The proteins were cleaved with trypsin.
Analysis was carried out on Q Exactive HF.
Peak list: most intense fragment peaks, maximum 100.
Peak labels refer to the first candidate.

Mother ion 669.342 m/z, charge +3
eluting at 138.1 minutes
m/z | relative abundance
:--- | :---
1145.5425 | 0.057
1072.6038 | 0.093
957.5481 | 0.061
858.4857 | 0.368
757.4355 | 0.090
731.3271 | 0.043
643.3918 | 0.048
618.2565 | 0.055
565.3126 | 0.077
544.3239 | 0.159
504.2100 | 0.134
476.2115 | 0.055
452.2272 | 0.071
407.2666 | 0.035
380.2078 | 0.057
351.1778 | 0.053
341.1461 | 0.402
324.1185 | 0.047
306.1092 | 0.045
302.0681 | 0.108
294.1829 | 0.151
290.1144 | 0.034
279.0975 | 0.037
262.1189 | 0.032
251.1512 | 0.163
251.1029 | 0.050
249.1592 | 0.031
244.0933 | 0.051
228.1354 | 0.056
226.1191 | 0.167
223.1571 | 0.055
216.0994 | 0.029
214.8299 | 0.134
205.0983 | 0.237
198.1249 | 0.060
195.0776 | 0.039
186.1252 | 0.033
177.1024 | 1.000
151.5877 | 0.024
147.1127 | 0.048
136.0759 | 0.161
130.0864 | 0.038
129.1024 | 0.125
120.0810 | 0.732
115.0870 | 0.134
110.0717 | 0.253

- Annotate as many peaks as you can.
  147.1127 -> y1; 294.1829 -> y2; 407.2666 -> y3; 544.3239 -> y4; 643.3918 -> y5; 757.4355 -> y6; 858.4857 -> y7; 957.5481 -> y8; 205.0983 -> b2; 129.1024 -> y1-H2O; 130.0864 -> y1-NH3; 177.1024 -> a2; 198.1249 -> int. PQ-CO; 216.0994 -> int. TN; 223.1571 -> int. HL-CO; 226.1191 -> int. PQ; 228.1354 -> int. LN; 244.0933 -> int. QD; 251.1029 -> int. DY-CO; 251.1512 -> int. HL; 262.1189 -> int. FN; 279.0975 -> int. DY; 341.1461 -> int. PQD; 351.1778 -> int. NVH; 452.2272 -> int. TNVH; 504.2100 -> int. PQDY; 110.0717 -> imm. H; 120.0810 -> imm. F; 136.0759 -> imm. Y

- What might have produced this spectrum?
  GFNPQDYLNVTNVHLFK (0.99)

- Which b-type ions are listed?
  b2.

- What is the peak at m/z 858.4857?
  m/z 858.4857 represents y7, namely the last 7 residues (TNVHLFK), charge 1+.

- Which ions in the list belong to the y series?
  y1, y2, y3, y4, y5, y6, y7 and y8.

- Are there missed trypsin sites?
  Zero.